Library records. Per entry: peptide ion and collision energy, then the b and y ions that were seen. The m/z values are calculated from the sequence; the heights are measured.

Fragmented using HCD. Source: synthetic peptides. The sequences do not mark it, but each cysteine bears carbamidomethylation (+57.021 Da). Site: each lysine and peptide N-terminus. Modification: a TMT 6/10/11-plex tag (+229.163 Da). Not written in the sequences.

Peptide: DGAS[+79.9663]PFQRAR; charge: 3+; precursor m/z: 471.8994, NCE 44
175.119 939 y1
201.632 50 y3++
246.156 430 y2
265.662 130 y4++
339.196 90 y5++
345.197 599 b1
387.722 839 y6++
402.219 999 b2
473.256 509 b3
530.316 100 y4
677.384 90 y5
774.437 50 y6

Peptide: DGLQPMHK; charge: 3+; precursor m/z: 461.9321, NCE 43
257.171 460 y2++
322.691 50 y3++
345.197 210 b1
371.218 20 y4++
376.276 909 y1
402.219 999 b2
513.335 549 y2
515.303 879 b3
643.361 460 b4
644.375 210 y3
740.414 20 b5
741.428 80 y4

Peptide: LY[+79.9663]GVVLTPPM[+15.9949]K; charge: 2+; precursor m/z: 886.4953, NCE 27
343.254 100 b1
376.276 80 y1
586.284 60 b2
620.364 60 y3
643.305 30 b3
717.417 999 y4
742.374 160 b4
818.464 280 y5
841.442 230 b5
931.548 110 y6
954.526 290 b6
1030.617 80 y7
1055.574 280 b7
1186.707 20 y9
1429.736 30 y10

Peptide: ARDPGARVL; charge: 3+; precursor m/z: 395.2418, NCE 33
132.102 40 y1
229.158 140 b2++
229.658 30 y4++
231.170 20 y2
286.671 999 b3++
301.207 40 b1
306.695 90 y6++
363.708 40 b5++
364.208 20 y7++
387.271 20 y3
399.227 60 b6++
458.309 60 y4
515.330 180 y5
572.335 20 b3
612.383 470 y6

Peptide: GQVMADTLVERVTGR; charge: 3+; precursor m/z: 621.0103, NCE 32
175.119 100 y1
232.140 20 y2
287.192 20 b1
294.682 200 y5++
333.188 20 y3
359.204 20 y6++
415.250 40 b2
432.257 40 y4
465.280 10 y8++
514.319 90 b3
515.804 999 y9++
573.317 20 y10++
608.836 10 y11++
645.359 80 b4
674.356 20 y12++
715.387 30 b11++
716.396 40 b5
717.400 10 y6
723.890 20 y13++
787.920 10 y14++
815.445 10 b13++
831.423 240 b6
843.956 50 b14++
932.471 40 b7
1045.555 20 b8
1273.666 10 b10

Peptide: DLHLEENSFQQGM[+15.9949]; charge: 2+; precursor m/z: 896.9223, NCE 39
166.053 330 y1
223.075 240 y2
345.197 789 b1
351.133 20 y3
458.281 759 b2
483.758 250 b6++
540.780 130 b7++
584.296 60 b8++
595.340 999 b3
708.424 220 b4
837.467 140 b5
966.509 60 b6
1080.552 40 b7
1167.584 20 b8

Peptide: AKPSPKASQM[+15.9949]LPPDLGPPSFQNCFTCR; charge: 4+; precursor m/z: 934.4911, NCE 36
175.119 170 y1
301.207 70 b1
329.736 50 b2++
335.150 80 y2
421.779 20 b4++
436.197 120 y3
528.334 270 b9+++
577.346 579 b10+++
583.266 120 y4
615.041 619 b11+++
647.392 100 b12+++
648.934 40 b6++
658.465 230 b2
658.779 170 y10++
684.453 80 b7++
707.306 999 y11++
718.085 180 b14+++
727.969 90 b8++
743.296 150 y5
774.787 90 b16+++
791.998 509 b9++
842.550 70 b4
857.339 290 y6
865.516 689 b10++
922.058 889 b11++
946.925 260 y16++
970.584 70 b12++
985.398 290 y7
1076.624 310 b14++
1132.466 180 y8
1133.166 100 b15++
1161.677 250 b16++
1219.498 260 y9
1316.551 869 y10
1413.604 310 y11
1470.625 220 y12
1583.709 70 y13
1795.789 50 y15

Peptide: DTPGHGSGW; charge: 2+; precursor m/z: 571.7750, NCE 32
205.097 170 y1
262.119 200 y2
345.197 160 b1
349.151 30 y3
369.193 699 b5++
397.703 779 b6++
406.172 80 y4
441.219 549 b7++
446.245 230 b2
469.730 500 b8++
543.231 150 y5
600.319 999 b4
697.305 110 y7
737.378 430 b5
794.399 100 b6
798.353 40 y8
881.431 30 b7
938.453 30 b8

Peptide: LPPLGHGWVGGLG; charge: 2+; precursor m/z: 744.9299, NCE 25
303.166 20 y4
343.254 480 b1
402.235 70 y5
422.766 60 b6++
440.307 20 b2
451.276 260 b7++
544.316 609 b8++
573.806 20 y12++
588.314 40 y6
593.850 999 b9++
622.361 350 b10++
645.336 60 y7
650.444 40 b4
650.872 599 b11++
707.414 869 b12++
782.394 40 y8
839.416 30 y9
844.524 150 b6
901.546 50 b7
1087.625 50 b8
1146.605 240 y12
1186.693 10 b9

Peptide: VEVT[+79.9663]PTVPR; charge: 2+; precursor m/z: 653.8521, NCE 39
175.119 619 y1
272.172 629 y2
329.239 360 b1
371.240 130 y3
458.281 450 b2
557.350 200 b3
569.341 999 y5

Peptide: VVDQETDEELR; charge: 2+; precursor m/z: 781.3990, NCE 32
175.119 470 y1
288.203 729 y2
329.239 589 b1
417.246 170 y3
428.307 260 b2
543.334 999 b3
546.288 869 y4
661.315 60 y5
671.393 200 b4
762.363 280 y6
800.435 360 b5
891.405 90 y7
901.483 140 b6
1016.510 839 b7
1019.464 989 y8
1134.491 410 y9
1145.552 340 b8
1233.559 849 y10
1274.595 679 b9
1387.679 310 b10